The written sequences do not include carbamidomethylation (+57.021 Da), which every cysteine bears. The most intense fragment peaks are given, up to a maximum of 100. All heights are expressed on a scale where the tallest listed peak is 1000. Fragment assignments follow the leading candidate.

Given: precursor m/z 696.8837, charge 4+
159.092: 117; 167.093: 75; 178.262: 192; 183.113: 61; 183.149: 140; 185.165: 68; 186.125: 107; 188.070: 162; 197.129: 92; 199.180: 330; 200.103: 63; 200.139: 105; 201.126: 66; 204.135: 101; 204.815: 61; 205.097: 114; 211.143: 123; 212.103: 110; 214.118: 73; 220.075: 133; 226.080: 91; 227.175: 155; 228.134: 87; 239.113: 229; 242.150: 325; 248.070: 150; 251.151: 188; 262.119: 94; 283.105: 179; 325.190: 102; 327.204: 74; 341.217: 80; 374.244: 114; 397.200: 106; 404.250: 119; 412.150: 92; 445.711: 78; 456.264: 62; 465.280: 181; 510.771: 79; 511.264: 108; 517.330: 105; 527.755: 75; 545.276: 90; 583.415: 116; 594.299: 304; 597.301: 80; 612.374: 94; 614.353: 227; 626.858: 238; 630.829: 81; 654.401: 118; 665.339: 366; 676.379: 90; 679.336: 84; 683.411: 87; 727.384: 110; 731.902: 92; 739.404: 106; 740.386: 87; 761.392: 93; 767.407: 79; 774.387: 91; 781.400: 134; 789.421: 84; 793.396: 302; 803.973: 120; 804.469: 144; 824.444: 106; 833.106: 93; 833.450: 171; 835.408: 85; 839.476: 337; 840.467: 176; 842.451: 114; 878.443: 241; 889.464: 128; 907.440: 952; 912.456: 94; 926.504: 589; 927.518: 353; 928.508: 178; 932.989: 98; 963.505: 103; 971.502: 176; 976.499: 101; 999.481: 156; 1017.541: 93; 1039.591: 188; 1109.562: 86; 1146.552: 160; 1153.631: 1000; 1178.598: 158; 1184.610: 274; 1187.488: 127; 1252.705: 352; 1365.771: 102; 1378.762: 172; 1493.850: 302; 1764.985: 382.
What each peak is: y11 (1153.631) | b10 (907.440) | y9 (926.504) | y18 (1764.985) | b8 (665.339) | y12 (1252.705) | y8 (839.476) | int. ALG (242.150) | b7 (594.299) | b9 (793.396) | y15 (1493.850) | y12++ (626.858) | b2 (251.151) | y10 (1039.591) | b13 (1178.598) | y16++ 13C (804.469) | y16++ (803.973) | y4 (404.250) | y6 (654.401) | b27+++ (842.451) | int. VN-CO (186.125) | b9++ (397.200) | int. NL-CO (200.139) | y5 (517.330) | y13 (1365.771) | b12-H2O++ (545.276) | int. NL (228.134) | int. GALV (341.217) | b11++ (510.771) | b10-NH3++ (445.711) | int. LVN (327.204) | int. VN (214.118) | int. AQ (200.103)
Best candidate: LHGTAGGAQNLSALGALVNLSNAHLGSIK (confidence 99%)
PTMs: none; Formula: C120H202N38O38; Precursor error: +0.5 ppm; Intensity explained: 48%; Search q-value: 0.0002; Precursor neutral mass: 2783.506 Da

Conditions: The sample was taken from Mus musculus. Sample conditions: strain: EGFP-SSC cell line; material: spermatogonial stem cell lysate; treatment: H3S10ph peptide bait; time: 48 h differentiation co-culture; extract: biotin-streptavidin peptide pull-down, on-bead digest. The proteins were cleaved with trypsin. The experiment used Orbitrap Fusion Lumos as its mass spectrometer. Peaks come from MaxQuant's processed lists, in which most multiply charged fragments are given as 1+.